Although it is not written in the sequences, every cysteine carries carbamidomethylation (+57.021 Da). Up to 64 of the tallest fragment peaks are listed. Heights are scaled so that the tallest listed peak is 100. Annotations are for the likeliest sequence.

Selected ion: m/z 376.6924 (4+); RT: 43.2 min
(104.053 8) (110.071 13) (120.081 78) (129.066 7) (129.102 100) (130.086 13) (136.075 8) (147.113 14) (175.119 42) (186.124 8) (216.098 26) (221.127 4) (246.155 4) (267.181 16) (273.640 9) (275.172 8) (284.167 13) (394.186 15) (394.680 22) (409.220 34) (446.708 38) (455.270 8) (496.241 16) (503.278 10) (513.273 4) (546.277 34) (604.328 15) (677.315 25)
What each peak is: 104.053 [imm. M], 110.071 [imm. H], 129.066 [internal AG], 136.075 [imm. Y], 175.119 [y1], 216.098 [internal SQ], 246.155 [y2], 273.640 [y4(2+)], 394.680 [y6-17(2+)], 409.220 [y3], 446.708 [y7(2+)], 496.241 [y8(2+)], 513.273 [b6], 546.277 [y4], 677.315 [y5]
Top candidate: AKAGANVSQMHYAR, 0.99
Backbone bonds with an ion: 7 of 13
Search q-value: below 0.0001
Protein match: Phosphomethylpyrimidine synthase (thiC, Q88DA5)
Location: 133-146
Taxon: Pseudomonas putida
Order taken from the database: A1-N6, S8-Q9

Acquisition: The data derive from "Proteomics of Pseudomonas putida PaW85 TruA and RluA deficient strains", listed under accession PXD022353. Source organism: Pseudomonas putida KT2440. Protein digestion was performed with trypsin. These spectra were measured on LTQ Orbitrap XL.